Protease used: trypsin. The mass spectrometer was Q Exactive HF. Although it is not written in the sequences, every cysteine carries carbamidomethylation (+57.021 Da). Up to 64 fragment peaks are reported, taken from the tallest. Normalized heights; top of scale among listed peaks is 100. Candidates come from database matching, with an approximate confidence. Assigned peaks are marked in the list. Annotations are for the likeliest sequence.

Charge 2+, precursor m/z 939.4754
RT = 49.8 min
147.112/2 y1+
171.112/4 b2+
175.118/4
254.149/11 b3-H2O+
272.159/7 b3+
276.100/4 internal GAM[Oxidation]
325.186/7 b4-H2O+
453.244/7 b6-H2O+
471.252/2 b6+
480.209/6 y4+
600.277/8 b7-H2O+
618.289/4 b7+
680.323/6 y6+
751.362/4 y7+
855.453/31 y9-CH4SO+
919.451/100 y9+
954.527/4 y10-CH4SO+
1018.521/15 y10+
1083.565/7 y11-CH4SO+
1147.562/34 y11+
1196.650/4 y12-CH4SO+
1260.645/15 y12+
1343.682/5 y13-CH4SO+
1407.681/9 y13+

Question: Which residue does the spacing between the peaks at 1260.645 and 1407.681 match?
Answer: Subtraction gives 147.036, which matches the residue mass of methionine (M) with oxidation (147.035).

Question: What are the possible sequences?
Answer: GLTAGAM[Oxidation]IEVPAASLM[Oxidation]ADK - 0.99

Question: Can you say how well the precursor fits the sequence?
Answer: Error +4.7 ppm vs. calculated m/z 939.4710.

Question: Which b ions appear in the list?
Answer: b2, b3, b6 and b7.

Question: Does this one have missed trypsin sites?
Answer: No site was missed.